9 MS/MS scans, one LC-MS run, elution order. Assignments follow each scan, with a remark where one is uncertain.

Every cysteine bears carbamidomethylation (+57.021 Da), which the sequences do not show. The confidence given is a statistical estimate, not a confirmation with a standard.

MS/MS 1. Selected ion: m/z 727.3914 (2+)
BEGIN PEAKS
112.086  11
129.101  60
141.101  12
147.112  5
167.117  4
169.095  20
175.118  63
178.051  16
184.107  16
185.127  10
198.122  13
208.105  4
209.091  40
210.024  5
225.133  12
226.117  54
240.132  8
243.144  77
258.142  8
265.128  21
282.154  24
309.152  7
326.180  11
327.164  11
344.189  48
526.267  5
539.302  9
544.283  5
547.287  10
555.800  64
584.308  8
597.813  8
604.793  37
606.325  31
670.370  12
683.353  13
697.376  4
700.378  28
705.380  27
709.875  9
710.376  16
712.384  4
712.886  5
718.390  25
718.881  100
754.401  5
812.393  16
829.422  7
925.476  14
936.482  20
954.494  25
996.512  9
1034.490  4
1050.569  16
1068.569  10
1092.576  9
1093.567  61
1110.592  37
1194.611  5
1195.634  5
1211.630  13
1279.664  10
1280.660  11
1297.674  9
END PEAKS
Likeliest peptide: NKTPALEGSPQRR
Confidence: confident
Chemical formula: C60H104N22O20
Organism: Streptomyces coelicolor
Order not fixed by the main ion series: P4-L6, G8-R12
Peak annotations: 112.086 imm. R-NH3; 141.101 internal PA-CO; 169.095 internal PA; 175.118 y1; 185.127 internal AL; 225.133 b2-H2O; 226.117 b2-NH3; 243.144 b2; 326.180 b3-H2O; 327.164 b3-NH3; 344.189 b3; 539.302 y4-NH3; 547.287 y10-NH3++; 555.800 y10++; 597.813 y11-NH3++; 606.325 y11++; 670.370 y12++; 683.353 y6-NH3; 700.378 y6; 718.390 parent-H2O++; 718.881 parent-NH3++; 754.401 b7; 812.393 y7-NH3; 829.422 y7; 925.476 y8-NH3; 996.512 y9-NH3; 1092.576 y10-H2O; 1093.567 y10-NH3; 1110.592 y10; 1194.611 y11-NH3; 1211.630 y11; 1279.664 b12; 1280.660 b12 M+1

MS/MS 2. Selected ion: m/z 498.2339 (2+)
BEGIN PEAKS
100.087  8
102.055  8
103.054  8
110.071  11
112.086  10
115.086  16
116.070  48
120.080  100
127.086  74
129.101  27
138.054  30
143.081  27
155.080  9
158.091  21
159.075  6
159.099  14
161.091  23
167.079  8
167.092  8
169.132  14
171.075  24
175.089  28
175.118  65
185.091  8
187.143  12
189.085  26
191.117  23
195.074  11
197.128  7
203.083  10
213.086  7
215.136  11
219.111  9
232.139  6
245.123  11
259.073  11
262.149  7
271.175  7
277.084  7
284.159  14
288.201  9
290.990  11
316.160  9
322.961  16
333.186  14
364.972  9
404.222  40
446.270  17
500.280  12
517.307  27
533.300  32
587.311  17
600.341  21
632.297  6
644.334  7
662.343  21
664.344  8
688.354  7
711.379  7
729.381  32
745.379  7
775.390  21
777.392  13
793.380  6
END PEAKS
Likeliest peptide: AMEM[Oxidation]IAASR
Confidence: confident
Chemical formula: C39H70N12O14S2
Organism: Streptomyces coelicolor
Order not fixed by the main ion series: A1-M2
Peak annotations: 102.055 imm. E; 112.086 imm. R-NH3; 158.091 y1-NH3; 175.089 a2; 175.118 y1; 203.083 b2; 245.123 y2-NH3; 262.149 y2; 316.160 y3-NH3; 333.186 y3; 404.222 y4; 500.280 y5-NH3; 517.307 y5; 600.341 y6-CH4SO; 664.344 y6; 729.381 y7-CH4SO; 793.380 y7

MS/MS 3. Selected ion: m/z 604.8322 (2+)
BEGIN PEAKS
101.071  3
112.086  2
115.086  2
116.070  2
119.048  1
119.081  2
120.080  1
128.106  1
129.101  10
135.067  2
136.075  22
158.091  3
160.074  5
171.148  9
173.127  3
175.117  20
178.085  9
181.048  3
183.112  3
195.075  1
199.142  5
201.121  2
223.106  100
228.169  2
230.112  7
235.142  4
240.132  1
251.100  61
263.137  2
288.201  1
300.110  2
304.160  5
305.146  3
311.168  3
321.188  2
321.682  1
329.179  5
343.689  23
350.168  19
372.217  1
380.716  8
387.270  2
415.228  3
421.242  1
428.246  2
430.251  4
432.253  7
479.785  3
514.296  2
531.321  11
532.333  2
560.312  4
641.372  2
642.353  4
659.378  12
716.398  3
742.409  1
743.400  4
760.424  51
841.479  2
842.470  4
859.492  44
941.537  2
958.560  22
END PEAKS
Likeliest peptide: SYVVTQVKER
Confidence: confident
Chemical formula: C53H89N15O17
Organism: Streptomyces coelicolor
Order not fixed by the main ion series: S1-Y2
Peak annotations: 101.071 imm. Q; 112.086 imm. R-NH3; 136.075 imm. Y; 158.091 y1-NH3; 171.148 internal VV-CO; 173.127 internal VT-CO; 175.117 y1; 183.112 internal VT-H2O; 199.142 internal VV; 201.121 internal VT; 223.106 a2; 228.169 internal VK; 230.112 internal TQ; 235.142 internal YV-CO; 251.100 b2; 263.137 internal YV; 304.160 y2; 311.168 internal VTQ-H2O; 321.188 y5-H2O++; 321.682 y5-NH3++; 329.179 internal VTQ; 350.168 b3; 380.716 y6++; 415.228 y3-NH3; 421.242 y7-H2O++; 428.246 internal VVTQ; 430.251 y7++; 432.253 y3; 479.785 y8++; 514.296 y4-NH3; 531.321 y4; 641.372 y5-H2O; 642.353 y5-NH3; 659.378 y5; 742.409 y6-H2O; 743.400 y6-NH3; 760.424 y6; 841.479 y7-H2O; 842.470 y7-NH3; 859.492 y7; 941.537 y8-NH3; 958.560 y8

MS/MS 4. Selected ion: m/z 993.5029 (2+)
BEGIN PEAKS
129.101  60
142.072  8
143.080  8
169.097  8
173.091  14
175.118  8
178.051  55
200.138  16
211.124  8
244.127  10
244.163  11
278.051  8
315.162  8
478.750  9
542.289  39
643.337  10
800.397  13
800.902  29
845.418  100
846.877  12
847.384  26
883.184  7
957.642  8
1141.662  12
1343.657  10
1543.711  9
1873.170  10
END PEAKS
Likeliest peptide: TAAAKAEAAADTAEAAEAKPK
Confidence: probable
Chemical formula: C83H140N24O32
Organism: Streptomyces coelicolor
Order not fixed by the main ion series: T1-A2, K5-E7, A8-E17, A18-K19, P20-K21
Peak annotations: 129.101 y1-H2O; 173.091 b2; 244.127 b3; 244.163 y2; 315.162 b4; 643.337 b7; 1543.711 b17

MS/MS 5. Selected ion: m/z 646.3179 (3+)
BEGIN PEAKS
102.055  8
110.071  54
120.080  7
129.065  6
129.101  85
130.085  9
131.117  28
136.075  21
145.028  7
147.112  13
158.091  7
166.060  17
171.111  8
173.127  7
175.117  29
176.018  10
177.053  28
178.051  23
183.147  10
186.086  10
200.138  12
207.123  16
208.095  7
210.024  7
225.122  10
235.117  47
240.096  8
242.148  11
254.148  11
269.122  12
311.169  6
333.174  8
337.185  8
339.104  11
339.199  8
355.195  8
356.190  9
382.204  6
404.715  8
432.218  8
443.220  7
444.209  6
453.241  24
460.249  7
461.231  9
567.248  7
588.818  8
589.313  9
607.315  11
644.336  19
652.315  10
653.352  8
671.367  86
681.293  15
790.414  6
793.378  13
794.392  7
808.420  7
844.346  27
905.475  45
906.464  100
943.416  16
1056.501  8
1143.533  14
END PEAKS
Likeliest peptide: AKEQVTHSLVYNYNDR
Confidence: confident
Chemical formula: C84H129N25O28
Organism: Streptomyces coelicolor
Order not fixed by the main ion series: A1-K2, E3-H7, Y13-D15
Peak annotations: 102.055 imm. E; 110.071 imm. H; 136.075 imm. Y; 158.091 y1-NH3; 175.117 y1; 200.138 b2; 311.169 b3-H2O; 432.218 b8-H2O++; 567.248 y4; 681.293 y5; 844.346 y6; 943.416 y7; 1056.501 y8; 1143.533 y9

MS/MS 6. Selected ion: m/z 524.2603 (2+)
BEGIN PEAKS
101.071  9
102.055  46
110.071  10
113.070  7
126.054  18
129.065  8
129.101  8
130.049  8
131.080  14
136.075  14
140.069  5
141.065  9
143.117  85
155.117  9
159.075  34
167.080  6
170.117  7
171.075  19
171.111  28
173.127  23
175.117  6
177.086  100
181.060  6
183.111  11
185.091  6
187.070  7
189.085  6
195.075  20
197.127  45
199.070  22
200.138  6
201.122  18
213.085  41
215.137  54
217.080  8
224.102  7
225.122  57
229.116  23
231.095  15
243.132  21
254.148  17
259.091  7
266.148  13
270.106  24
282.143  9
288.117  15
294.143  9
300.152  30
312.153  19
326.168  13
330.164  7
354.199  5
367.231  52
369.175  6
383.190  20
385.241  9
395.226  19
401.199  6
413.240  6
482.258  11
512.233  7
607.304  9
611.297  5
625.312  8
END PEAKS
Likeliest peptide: ELGIETVESA
Confidence: probable
Chemical formula: C44H74N10O19
Organism: Streptomyces coelicolor
Order not fixed by the main ion series: E1-L2, E5-E8, S9-A10
Peak annotations: 102.055 a1; 159.075 y2-H2O; 177.086 y2; 215.137 a2; 225.122 b2-H2O; 243.132 b2; 282.143 b3-H2O; 288.117 y3-H2O; 300.152 b3; 312.153 internal ETV-H2O; 330.164 internal ETV; 395.226 b4-H2O; 413.240 b4; 625.312 b6-H2O

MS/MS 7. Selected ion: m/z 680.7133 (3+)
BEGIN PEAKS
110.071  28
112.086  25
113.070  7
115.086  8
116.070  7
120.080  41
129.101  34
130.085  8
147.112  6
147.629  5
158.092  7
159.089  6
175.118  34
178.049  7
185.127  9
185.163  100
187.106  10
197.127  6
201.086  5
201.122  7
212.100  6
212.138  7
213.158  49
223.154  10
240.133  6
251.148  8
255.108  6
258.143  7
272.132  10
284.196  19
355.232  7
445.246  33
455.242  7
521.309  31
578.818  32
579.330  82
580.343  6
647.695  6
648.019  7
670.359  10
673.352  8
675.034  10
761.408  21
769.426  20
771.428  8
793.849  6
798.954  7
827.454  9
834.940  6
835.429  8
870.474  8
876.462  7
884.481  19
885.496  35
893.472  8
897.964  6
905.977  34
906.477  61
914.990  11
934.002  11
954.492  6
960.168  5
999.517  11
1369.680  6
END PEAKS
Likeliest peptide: VIAAFPREDRVLVEGVNR
Confidence: probable
Chemical formula: C90H150N28O26
Organism: Streptomyces coelicolor
Order not fixed by the main ion series: V1-I2, F5-E8, V11-L12, V13-E14, G15-N17
Peak annotations: 112.086 imm. R-NH3; 120.080 imm. F; 158.092 y1-NH3; 175.118 y1; 185.127 internal IA; 185.163 a2; 213.158 b2; 272.132 y2-NH3; 284.196 b3; 355.232 b4; 445.246 y4; 521.309 y9++; 578.818 y10++; 673.352 y6; 675.034 parent-NH3+++; 761.408 y13-NH3++; 769.426 y7-NH3; 834.940 y14-NH3++; 870.474 y15-NH3++; 884.481 b8; 885.496 y8; 905.977 y16-NH3++; 906.477 y16-NH3++ M+1; 999.517 b9

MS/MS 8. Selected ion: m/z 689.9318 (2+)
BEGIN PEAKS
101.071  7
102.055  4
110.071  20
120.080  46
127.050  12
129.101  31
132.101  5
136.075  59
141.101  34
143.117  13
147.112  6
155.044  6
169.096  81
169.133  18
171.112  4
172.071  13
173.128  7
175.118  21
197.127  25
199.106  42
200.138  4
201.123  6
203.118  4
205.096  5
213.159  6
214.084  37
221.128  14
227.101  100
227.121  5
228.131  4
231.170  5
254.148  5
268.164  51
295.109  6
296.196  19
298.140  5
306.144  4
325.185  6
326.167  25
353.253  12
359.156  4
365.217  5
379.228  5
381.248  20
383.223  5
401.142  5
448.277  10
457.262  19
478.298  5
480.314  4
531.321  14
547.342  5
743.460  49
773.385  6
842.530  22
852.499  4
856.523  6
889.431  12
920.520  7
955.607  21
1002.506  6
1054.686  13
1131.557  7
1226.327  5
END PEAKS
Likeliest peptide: GVPAVIVPVVSLTK
Confidence: confident
Chemical formula: C65H115N15O17
Organism: Streptomyces coelicolor
Order not fixed by the main ion series: G1-P3, P8-V9, S11-T13
Peak annotations: 129.101 a2; 147.112 y1; 254.148 b3; 325.185 b4; 448.277 y4; 547.342 y5; 743.460 y7; 842.530 y8; 955.607 y9; 1054.686 y10

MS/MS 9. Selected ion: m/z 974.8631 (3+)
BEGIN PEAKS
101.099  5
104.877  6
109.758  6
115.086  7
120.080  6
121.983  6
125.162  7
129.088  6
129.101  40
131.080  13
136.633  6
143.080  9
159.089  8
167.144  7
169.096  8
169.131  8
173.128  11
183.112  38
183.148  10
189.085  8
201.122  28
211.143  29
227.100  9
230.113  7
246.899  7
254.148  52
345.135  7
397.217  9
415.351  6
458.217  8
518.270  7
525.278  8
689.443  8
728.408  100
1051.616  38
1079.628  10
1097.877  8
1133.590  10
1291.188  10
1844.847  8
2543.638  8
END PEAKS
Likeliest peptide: LSAADSLTEIQDITAKDVPLIPLWQGK
Confidence: possible
Peak annotations: 115.086 internal AA-CO; 129.101 y1-H2O; 143.080 internal AA; 159.089 imm. W; 173.128 a2; 183.112 b2-H2O; 183.148 internal PL-CO; 201.122 b2; 211.143 internal PL; 230.113 internal SAA; 254.148 b3-H2O; 345.135 internal SAAD; 397.217 internal PLW; 458.217 b5; 518.270 y4; 525.278 internal PLWQ; 728.408 y6; 1051.616 y9

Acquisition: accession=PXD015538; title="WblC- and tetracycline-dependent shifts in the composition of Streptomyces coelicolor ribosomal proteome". Taxon: Streptomyces coelicolor A3(2). Conditions of this sample: strain: A3(2); material: 70S ribosome fraction; genotype: wild type; treatment: untreated. Digestion: trypsin. Instrument: Q Exactive, HCD.